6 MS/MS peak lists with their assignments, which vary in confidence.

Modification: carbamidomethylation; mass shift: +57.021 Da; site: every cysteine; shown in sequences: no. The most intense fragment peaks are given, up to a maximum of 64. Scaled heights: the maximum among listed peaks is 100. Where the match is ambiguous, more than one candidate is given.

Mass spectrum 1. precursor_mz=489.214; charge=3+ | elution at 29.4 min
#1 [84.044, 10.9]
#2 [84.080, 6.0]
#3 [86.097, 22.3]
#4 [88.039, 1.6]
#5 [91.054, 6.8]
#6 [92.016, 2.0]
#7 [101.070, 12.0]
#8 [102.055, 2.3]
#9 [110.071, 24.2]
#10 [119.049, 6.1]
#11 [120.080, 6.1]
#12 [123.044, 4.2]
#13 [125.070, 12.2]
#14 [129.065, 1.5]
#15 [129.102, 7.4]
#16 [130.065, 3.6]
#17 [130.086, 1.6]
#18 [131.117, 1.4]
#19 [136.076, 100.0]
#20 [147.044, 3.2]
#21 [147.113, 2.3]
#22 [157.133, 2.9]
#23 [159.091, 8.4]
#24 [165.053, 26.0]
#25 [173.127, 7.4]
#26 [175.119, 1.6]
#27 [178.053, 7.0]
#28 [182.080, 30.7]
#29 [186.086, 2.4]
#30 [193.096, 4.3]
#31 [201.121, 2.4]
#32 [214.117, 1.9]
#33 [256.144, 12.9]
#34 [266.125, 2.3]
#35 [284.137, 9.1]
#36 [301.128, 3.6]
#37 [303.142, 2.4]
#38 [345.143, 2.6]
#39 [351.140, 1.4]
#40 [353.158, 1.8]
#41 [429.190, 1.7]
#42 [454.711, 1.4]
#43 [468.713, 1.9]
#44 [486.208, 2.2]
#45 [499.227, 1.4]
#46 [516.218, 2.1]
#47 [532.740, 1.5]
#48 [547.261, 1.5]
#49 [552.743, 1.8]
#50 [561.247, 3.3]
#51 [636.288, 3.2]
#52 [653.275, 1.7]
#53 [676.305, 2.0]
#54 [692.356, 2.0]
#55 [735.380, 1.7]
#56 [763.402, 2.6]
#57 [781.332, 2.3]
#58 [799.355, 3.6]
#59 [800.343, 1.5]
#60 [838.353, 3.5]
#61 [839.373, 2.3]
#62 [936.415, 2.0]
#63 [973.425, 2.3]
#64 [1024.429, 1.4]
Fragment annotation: y1 at 182.080; y2 at 345.143; b2 at 284.137; b4 at 499.227; b5 at 636.288; b6 at 799.355; b7 at 936.415; b7(2+) at 468.713; b8(2+) at 532.740; b9(2+) at 561.247; b2-18 at 266.125; b3-18 at 353.158; b6-18 at 781.332; b9-17(2+) at 552.743; a2 at 256.144; internal QG at 186.086; internal HY at 301.128; internal QHY at 429.190; internal YHQG at 486.208; internal SQHY at 516.218; immonium Q-17 at 84.044; immonium Q at 101.070; immonium H at 110.071; immonium Y at 136.076; immonium W at 159.091
Ranked matches:
1. PWSQHYHQGYY - 0.90
Neutral mass: 1464.620 Da

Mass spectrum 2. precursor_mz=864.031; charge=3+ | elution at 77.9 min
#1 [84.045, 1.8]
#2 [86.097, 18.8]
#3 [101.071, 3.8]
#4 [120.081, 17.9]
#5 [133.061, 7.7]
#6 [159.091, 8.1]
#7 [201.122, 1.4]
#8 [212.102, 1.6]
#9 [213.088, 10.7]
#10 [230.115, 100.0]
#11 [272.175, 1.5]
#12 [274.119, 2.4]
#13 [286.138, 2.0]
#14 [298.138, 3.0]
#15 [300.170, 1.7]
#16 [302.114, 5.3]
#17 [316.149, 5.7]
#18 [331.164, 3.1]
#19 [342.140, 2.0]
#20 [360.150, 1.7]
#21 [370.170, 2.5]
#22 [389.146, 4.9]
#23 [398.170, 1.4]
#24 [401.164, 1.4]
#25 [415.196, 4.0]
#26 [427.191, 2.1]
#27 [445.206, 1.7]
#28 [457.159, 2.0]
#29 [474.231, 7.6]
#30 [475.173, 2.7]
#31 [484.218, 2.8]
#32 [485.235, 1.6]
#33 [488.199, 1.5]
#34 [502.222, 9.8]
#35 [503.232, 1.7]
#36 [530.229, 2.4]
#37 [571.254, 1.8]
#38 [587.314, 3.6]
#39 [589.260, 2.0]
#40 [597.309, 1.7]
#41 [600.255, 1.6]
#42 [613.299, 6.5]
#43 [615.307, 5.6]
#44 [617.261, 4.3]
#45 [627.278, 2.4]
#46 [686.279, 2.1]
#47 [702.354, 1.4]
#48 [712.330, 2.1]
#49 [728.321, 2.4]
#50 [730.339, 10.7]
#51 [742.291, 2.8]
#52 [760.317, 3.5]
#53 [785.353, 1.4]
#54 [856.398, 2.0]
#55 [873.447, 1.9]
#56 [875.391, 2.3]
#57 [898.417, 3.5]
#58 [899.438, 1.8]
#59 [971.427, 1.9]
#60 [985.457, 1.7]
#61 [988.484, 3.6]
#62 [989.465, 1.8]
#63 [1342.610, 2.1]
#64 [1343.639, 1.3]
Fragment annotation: b8 at 988.484; b15(2+) at 856.398; b17(2+) at 971.427; immonium E-18 at 84.045; immonium L/I at 86.097
Ranked matches:
1. MSLSHLYRDGEGHLDDDDDDER - 0.60
Neutral mass: 2589.071 Da

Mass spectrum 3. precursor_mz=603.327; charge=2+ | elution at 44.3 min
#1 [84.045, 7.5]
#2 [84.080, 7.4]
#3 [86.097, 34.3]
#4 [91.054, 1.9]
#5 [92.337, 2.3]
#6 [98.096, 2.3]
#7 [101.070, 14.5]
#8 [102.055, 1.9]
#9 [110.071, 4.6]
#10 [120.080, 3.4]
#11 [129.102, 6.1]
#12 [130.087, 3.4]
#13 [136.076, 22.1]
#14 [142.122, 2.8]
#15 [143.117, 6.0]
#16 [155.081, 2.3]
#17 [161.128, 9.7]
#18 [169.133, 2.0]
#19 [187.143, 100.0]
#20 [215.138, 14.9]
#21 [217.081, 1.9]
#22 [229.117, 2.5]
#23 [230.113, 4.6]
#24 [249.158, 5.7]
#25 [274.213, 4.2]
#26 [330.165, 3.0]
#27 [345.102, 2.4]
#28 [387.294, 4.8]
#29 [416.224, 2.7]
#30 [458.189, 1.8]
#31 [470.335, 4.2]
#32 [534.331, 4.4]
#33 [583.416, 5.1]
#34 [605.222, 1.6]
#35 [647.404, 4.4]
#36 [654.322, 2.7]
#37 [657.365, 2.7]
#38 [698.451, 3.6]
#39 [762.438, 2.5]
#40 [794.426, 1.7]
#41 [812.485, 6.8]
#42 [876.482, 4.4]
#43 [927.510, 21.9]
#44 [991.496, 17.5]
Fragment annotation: y7 at 876.482; y8 at 991.496; b2 at 215.138; b3 at 330.165; y1-18 at 129.102; y1-17 at 130.087; a2 at 187.143; internal ID at 229.117; immonium E-18 at 84.045; immonium K-17 at 84.080; immonium L/I at 86.097; immonium E at 102.055
Ranked matches:
1. TIDDIMELKK - 0.60
Neutral mass: 1204.639 Da

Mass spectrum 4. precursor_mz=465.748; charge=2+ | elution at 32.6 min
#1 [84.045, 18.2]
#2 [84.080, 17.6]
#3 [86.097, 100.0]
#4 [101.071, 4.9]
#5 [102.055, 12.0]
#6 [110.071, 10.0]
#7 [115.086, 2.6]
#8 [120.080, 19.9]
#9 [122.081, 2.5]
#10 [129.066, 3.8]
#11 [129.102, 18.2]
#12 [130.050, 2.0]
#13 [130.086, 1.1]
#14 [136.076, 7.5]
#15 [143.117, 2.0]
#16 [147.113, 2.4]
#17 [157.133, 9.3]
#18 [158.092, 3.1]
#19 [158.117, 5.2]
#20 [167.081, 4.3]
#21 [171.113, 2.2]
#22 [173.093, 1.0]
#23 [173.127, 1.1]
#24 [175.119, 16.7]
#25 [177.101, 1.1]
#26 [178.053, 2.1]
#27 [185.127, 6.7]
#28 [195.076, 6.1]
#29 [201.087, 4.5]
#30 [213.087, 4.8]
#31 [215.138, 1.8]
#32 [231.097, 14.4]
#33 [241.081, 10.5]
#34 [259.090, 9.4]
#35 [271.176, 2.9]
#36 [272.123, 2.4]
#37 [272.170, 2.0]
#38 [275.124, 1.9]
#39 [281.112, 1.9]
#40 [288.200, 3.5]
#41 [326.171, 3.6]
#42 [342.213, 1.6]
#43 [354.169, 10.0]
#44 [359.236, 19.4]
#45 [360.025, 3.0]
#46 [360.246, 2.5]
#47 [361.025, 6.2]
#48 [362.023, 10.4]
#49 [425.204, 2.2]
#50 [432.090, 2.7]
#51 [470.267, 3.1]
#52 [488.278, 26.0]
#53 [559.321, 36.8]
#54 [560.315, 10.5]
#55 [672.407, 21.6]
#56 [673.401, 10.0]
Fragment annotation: y1 at 175.119; y2 at 288.200; y3 at 359.236; y4 at 488.278; y5 at 559.321; y6 at 672.407; b2 at 259.090; y1-17 at 158.092; y2-17 at 271.176; y3-17 at 342.213; y4-18 at 470.267; b2-18 at 241.081; b3-18 at 354.169; b4-18 at 425.204; a1 at 102.055; a2 at 231.097; internal LA-28 at 157.133; internal LA at 185.127; internal AE at 201.087; internal AEA at 272.123; immonium E-18 at 84.045; immonium L/I at 86.097
Ranked matches:
1. EELAEALR - 0.99
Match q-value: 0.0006
Source protein: DNA replication licensing factor MCM4 (Mcm4, P49717)
Neutral mass: 929.481 Da

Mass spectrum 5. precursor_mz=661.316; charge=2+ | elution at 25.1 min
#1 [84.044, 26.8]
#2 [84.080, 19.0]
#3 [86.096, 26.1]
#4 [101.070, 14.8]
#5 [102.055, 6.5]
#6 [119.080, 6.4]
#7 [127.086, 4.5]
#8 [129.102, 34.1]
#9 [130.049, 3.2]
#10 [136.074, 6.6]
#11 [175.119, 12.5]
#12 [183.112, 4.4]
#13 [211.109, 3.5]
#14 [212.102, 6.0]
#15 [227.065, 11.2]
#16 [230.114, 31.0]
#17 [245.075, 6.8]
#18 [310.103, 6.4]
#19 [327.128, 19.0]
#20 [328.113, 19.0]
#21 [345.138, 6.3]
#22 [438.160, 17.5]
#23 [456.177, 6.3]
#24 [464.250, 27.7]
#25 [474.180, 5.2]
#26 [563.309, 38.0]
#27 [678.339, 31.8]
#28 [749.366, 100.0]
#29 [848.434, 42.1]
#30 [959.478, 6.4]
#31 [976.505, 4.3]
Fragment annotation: y1 at 175.119; y4 at 464.250; y5 at 563.309; y6 at 678.339; y7 at 749.366; y8 at 848.434; y9 at 976.505; b2 at 245.075; b4 at 474.180; y9-17 at 959.478; b2-18 at 227.065; b3-18 at 328.113; b4-18 at 456.177; a1 at 102.055; internal TQ-18 at 212.102; internal TQ at 230.114; internal DTQ-18 at 327.128; internal DTQ at 345.138; immonium E-18 at 84.044; immonium Q at 101.070
Ranked matches:
1. EDTQVADVTTSR - 0.99
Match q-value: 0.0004
Source protein: Fatty acid synthase (Fasn, P19096)
Neutral mass: 1320.617 Da

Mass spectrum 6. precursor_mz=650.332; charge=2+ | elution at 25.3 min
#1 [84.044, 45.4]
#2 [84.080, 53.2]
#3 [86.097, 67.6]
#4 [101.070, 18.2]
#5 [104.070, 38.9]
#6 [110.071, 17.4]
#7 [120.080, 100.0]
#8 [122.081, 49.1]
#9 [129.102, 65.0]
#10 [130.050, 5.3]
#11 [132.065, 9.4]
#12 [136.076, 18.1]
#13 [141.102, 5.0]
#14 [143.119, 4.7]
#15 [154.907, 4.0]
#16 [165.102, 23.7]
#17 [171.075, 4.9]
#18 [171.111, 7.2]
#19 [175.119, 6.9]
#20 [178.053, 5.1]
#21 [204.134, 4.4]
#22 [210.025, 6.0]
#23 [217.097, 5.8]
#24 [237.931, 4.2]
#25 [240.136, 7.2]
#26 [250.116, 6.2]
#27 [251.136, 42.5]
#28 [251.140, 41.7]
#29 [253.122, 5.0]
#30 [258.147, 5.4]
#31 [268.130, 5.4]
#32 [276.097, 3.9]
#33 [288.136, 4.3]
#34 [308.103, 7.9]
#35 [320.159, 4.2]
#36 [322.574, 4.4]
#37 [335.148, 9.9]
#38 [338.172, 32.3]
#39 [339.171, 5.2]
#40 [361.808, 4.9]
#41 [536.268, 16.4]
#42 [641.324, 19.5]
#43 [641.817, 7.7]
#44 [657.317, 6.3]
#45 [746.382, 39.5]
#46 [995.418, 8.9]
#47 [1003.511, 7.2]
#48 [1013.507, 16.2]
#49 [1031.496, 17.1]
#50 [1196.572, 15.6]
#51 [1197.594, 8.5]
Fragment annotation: none
Ranked matches: no peptide assigned
Neutral mass: 1298.649 Da

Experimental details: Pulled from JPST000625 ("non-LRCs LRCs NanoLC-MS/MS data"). Species of origin: Mus musculus. Cleaved with trypsin. For these measurements the instrument was Q Exactive.